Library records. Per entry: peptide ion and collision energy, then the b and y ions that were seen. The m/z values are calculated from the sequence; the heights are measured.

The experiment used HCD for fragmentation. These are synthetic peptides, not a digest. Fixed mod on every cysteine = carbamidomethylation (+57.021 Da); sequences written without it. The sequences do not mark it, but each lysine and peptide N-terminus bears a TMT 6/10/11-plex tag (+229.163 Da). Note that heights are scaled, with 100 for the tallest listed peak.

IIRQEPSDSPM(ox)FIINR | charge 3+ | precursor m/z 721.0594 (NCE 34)
175.119 14 y1
289.162 3 y2
306.723 7 b3²⁺
343.254 5 b1
370.753 5 b4²⁺
402.246 4 y3
435.274 42 b5²⁺
453.747 6 y7²⁺
456.338 4 b2
483.800 2 b6²⁺
515.330 3 y4
527.316 3 b7²⁺
584.830 100 b8²⁺
612.439 2 b3
628.346 14 b9²⁺
646.819 1 y11²⁺
662.398 6 y5
676.872 2 b10²⁺
750.390 6 b11²⁺
809.434 1 y6
823.924 5 b12²⁺
880.466 2 b13²⁺
906.487 2 y7
993.519 6 y8
994.030 1 b15²⁺
1168.652 1 b8
1292.630 1 y11

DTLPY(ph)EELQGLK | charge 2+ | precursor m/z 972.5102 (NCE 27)
345.197 31 b1
376.276 31 y1
446.245 30 b2
489.360 5 y2
546.381 21 y3
559.329 100 b3
656.382 2 b4
674.440 8 y4
693.349 4 y9²⁺
787.524 7 y5
899.411 2 b5
916.567 4 y6
1028.454 4 b6
1045.609 3 y7
1157.496 4 b7
1270.581 3 b8
1385.692 35 y9
1398.639 5 b9
1498.776 4 y10
1568.745 5 b11
1599.823 5 y11

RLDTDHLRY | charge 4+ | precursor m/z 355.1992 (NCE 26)
193.639 3 b1²⁺
294.666 13 y4²⁺
307.695 22 b3²⁺
323.177 5 b6³⁺
338.182 13 y2
352.180 1 y5²⁺
358.219 5 b4²⁺
402.704 3 y6²⁺
412.905 3 b8³⁺
415.732 100 b5²⁺
451.266 52 y3
460.217 3 y7²⁺
484.262 13 b6²⁺
540.804 1 b7²⁺
588.325 5 y4
703.352 2 y5
830.457 2 b5

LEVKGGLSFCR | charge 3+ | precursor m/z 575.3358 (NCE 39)
175.119 100 y1
335.150 6 y2
343.254 69 b1
464.815 27 b4²⁺
472.297 53 b2
482.218 9 y3
493.326 9 b5²⁺
521.837 43 b6²⁺
569.250 8 y4
571.365 16 b3
577.321 27 y8²⁺
578.379 56 b7²⁺
621.895 84 b8²⁺
626.855 35 y9²⁺
691.377 47 y10²⁺
695.429 28 b9²⁺
739.356 6 y6
775.444 41 b10²⁺
796.377 24 y7
1153.635 5 y8

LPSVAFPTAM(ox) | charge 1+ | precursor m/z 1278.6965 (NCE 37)
166.053 5 y1
237.090 9 y2
338.138 3 y3
343.254 100 b1
435.191 20 y4
440.307 7 b2
527.339 38 b3
582.259 4 y5
626.407 62 b4
697.445 93 b5
844.513 30 b6
941.566 1 b7
1042.613 3 b8

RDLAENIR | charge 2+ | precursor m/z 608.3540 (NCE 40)
175.119 100 y1
288.203 8 y2
343.213 3 b4²⁺
386.271 15 b1
402.246 24 y3
407.735 12 b5²⁺
464.756 31 b6²⁺
501.298 15 b2
531.289 7 y4
602.326 6 y5
685.419 5 b4
715.410 40 y6
814.462 17 b5
830.437 28 y7
928.505 32 b6

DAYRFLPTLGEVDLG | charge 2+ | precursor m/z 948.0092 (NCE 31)
189.123 5 y2
304.150 1 y3
345.197 10 b1
416.234 2 b2
579.298 1 b3
597.329 7 b8²⁺
653.871 6 b9²⁺
682.382 5 b10²⁺
735.399 3 b4
746.904 41 b11²⁺
796.438 19 b12²⁺
853.951 100 b13²⁺
882.467 2 b5
900.467 7 y9
910.493 16 b14²⁺
995.551 12 b6
1193.652 2 b8
1306.736 2 b9
1492.800 4 b11

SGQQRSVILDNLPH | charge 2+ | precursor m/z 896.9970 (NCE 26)
156.077 12 y1
253.130 100 y2
317.202 1 b1
366.214 4 y3
480.257 21 y4
595.283 6 y5
599.859 1 b9²⁺
657.372 31 b10²⁺
708.367 5 y6
714.394 30 b11²⁺
770.936 79 b12²⁺
786.442 3 b5
819.462 26 b13²⁺
821.452 2 y7
873.474 2 b6
972.542 3 b7
1085.626 5 b8
1198.711 4 b9
1313.737 23 b10
1427.780 5 b11
1540.865 40 b12

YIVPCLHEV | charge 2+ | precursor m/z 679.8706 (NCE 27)
384.188 22 y3
393.234 3 b1
497.272 3 y4
506.318 5 b2
556.810 64 b7²⁺
605.386 25 b3
621.331 100 b8²⁺
754.355 11 y6
853.424 2 y7
862.469 9 b5
966.508 1 y8
975.553 29 b6
1112.612 1 b7

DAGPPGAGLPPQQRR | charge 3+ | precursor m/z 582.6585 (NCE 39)
175.119 43 y1
230.143 1 y3²⁺
294.172 2 y4²⁺
331.220 2 y2
342.699 20 y5²⁺
345.197 28 b1
391.225 95 y6²⁺
416.234 19 b2
447.767 5 y7²⁺
459.279 2 y3
473.256 100 b3
476.278 6 y8²⁺
511.796 4 y9²⁺
540.307 2 y10²⁺
570.308 23 b4
587.337 1 y4
588.833 6 y11²⁺
637.360 14 y12²⁺
665.871 12 y13²⁺
667.361 31 b5
684.390 20 y5
701.389 58 y14²⁺
724.383 37 b6
781.443 42 y6
786.428 7 b14²⁺
795.420 60 b7
852.441 85 b8
951.548 2 y8
965.525 19 b9
1062.578 2 b10
1159.631 4 b11
1176.660 2 y11

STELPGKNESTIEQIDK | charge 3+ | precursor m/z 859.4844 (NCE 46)
317.202 33 b1
376.276 61 y1
418.250 30 b2
491.303 16 y2
547.292 100 b3
586.358 3 b7²⁺
604.387 8 y3
643.379 3 b8²⁺
660.377 26 b4
707.901 3 b9²⁺
732.445 4 y4
751.417 3 b10²⁺
757.429 2 b5
801.941 2 b11²⁺
814.451 6 b6
861.488 4 y5
974.572 1 y6